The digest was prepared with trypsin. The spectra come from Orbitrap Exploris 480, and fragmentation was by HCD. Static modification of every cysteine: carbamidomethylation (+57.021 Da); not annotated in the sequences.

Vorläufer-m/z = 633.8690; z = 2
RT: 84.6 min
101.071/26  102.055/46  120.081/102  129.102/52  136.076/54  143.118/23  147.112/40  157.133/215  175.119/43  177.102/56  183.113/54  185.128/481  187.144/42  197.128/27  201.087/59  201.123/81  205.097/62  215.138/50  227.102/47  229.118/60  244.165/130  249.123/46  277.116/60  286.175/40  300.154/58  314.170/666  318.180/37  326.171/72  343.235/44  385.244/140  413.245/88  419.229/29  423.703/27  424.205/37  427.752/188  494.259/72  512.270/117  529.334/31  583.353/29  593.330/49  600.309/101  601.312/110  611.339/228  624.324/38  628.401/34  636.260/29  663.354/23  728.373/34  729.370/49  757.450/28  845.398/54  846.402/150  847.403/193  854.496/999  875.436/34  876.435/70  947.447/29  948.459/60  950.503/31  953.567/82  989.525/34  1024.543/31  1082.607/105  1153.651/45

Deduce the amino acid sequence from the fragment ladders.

The precursor sits at m/z 633.8690 with charge 2+, so the neutral mass is 1265.723 Da.

y-ion ladder, read starting at the C-terminus, from H2O plus a proton (19.018):
y1 147.112: +128.094 = K
y2 244.165: +97.053 = P
y3 343.235: +99.070 = V
y? 529.334: +186.099 = a gap consistent with W, or S + V
y? 628.401: +99.067 = V
y? 757.450: +129.049 = E
y? 854.496: +97.046 = P
y? 953.567: +99.071 = V
y? 1082.607: +129.040 = E
y? 1153.651: +71.044 = A
MH+ - last y ion: 113.08 = L/I

Reading the b ions from the N-terminus, with a proton (1.007) as the start:
b2 185.128: +184.121 = a gap consistent with A + L/I
b3 314.170: +129.042 = E

Result: LAEVPEV<186.099>VPK, incomplete where a mass is shown. I and L are not distinguished.

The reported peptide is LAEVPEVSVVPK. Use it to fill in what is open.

The gap of 186.099 is SV, calculated 186.100.
Its calculated mass is 1265.723 Da, and the precursor gives 1265.723.

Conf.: firm, 99%
Peak annotations:
mz,ion
102.055,imm(E)
129.102,y1-H2O
147.112,y1
157.133,a2
185.128,b2
197.128,int. VP
201.087,int. AE
201.123,int. EV-CO
227.102,int. PE
229.118,int. EV
244.165,y2
286.175,a3
300.154,int. AEV
314.170,b3
326.171,int. EVP
343.235,y3
385.244,int. VSVV
427.752,y8++
512.270,int. PEVSV
529.334,y5
611.339,int. PEVSVV
628.401,y6
757.450,y7
854.496,y8
953.567,y9
1082.607,y10
1153.651,y11